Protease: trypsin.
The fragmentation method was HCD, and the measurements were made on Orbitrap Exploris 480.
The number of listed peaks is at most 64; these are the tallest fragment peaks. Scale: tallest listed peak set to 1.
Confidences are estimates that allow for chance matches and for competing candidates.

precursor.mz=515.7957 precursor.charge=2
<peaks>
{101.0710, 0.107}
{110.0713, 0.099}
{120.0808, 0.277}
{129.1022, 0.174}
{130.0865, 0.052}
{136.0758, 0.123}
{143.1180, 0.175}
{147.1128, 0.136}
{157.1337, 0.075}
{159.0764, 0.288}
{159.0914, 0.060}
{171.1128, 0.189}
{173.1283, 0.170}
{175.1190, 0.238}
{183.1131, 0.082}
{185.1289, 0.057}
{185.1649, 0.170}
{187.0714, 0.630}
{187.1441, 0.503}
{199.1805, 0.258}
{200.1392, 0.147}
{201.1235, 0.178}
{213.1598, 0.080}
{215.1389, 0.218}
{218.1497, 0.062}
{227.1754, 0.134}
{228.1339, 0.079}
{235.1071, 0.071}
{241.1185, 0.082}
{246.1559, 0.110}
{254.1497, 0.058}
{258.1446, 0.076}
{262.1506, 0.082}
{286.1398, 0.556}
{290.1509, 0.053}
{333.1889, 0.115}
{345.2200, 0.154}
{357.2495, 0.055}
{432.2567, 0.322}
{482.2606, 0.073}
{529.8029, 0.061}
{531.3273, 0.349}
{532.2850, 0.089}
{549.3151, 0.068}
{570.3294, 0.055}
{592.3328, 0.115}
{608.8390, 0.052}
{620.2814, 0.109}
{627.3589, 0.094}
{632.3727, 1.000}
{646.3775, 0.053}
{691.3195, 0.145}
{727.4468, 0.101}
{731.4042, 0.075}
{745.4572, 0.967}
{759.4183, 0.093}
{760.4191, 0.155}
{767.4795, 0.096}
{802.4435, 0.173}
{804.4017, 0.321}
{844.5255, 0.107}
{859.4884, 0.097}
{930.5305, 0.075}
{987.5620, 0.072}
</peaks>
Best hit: DAVLTVVASR (prob. 99%)
PTMs: none | Calculated monoisotopic mass: 1029.5819 Da | Mass error: -4.9 ppm | Bond coverage: 8 of 9 | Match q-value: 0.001 | Protein match: Universal stress protein (C0Q91_00590, A0A140G442) | Protein positions: 103-112 | Precursor neutral mass: 1029.577 Da
Matched peaks:
143.1180	int. AV-CO
159.0764	a2
171.1128	int. AV
173.1283	int. TV-CO
175.1190	y1
183.1131	int. TV-H2O
185.1649	int. VL-CO
187.0714	b2
187.1441	int. LT-CO
201.1235	int. TV
213.1598	int. VL
215.1389	int. LT
258.1446	a3
262.1506	y2
286.1398	b3
333.1889	y3
432.2567	y4
482.2606	b5-H2O
531.3273	y5
632.3727	y6
727.4468	y7-H2O
745.4572	y7
844.5255	y8